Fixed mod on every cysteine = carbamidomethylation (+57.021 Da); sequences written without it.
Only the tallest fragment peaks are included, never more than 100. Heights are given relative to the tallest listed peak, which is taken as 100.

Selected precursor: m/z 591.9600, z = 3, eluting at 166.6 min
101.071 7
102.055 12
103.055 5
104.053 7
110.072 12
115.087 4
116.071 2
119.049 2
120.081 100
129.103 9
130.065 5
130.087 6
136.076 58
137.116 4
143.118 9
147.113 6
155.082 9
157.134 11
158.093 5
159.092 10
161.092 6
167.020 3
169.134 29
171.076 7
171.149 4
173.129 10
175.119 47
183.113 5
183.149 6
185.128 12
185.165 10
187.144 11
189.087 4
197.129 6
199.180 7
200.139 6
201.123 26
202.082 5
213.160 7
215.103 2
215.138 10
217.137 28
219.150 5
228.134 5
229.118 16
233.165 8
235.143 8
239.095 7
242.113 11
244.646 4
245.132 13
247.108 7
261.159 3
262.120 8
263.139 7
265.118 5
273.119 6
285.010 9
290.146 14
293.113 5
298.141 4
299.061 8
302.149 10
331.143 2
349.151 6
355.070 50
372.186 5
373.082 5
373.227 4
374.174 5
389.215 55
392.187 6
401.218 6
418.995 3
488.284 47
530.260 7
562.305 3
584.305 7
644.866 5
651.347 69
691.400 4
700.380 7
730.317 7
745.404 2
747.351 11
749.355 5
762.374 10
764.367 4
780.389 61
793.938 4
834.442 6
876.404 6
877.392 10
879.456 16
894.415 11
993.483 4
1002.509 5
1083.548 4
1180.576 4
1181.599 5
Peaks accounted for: 175.119 -> y1 +R | 290.146 -> y2 +D | 389.215 -> y3 +V | 488.284 -> y4 +V | 244.646 -> y4^2 | 651.347 -> y5 +Y | 780.389 -> y6 +E | 879.456 -> y7 +V | 1083.548 -> y9 +GF | 245.132 -> b2 +LM | 747.351 -> b7 | 894.415 -> b8 +F | 993.483 -> b9 +V | 158.093 -> y1-NH3 | 273.119 -> y2-NH3 | 372.186 -> y3-NH3 | 762.374 -> y6-H2O | 730.317 -> b7-NH3 | 876.404 -> b8-H2O | 877.392 -> b8-NH3 | 217.137 -> a2 | 155.082 -> int(PG) | 201.123 -> int(VE-CO) | 202.082 -> int(NS) | 215.103 -> int(VD) | 229.118 -> int(VE) | 235.143 -> int(YV-CO) | 242.113 -> int(SPG) | 262.120 -> int(FN) | 263.139 -> int(YV) | 265.118 -> int(EY-CO) | 293.113 -> int(EY) | 302.149 -> int(PGF) | 331.143 -> int(FNS-H2O) | 349.151 -> int(FNS) | 401.218 -> int(PGFV) | 530.260 -> int(PGFVE) | 102.055 -> Imm-E | 104.053 -> Imm-M | 120.081 -> Imm-F | 136.076 -> Imm-Y
Candidate: LMFNSPGFVEYVVDR picked at isotope +1 (0.90)
Mods: none
Chemical formula: C82H121N19O23S
Theoretical neutral mass: 1771.8603 Da
Cleavages seen: 10 of 14
Source protein: 26S proteasome non-ATPase regulatory subunit 5 (PSMD5, Q16401)
Protein positions: 430-444
Protein's organism: Homo sapiens

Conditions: The sample comes from Homo sapiens. Sample details: material: prostate tissue, formalin-fixed paraffin-embedded; method: Super-SILAC spike-in standard, SAX fractionation, Q Exactive; extract: whole cell protein extract, FASP digest. Proteins were digested with trypsin. Fragmentation type: HCD.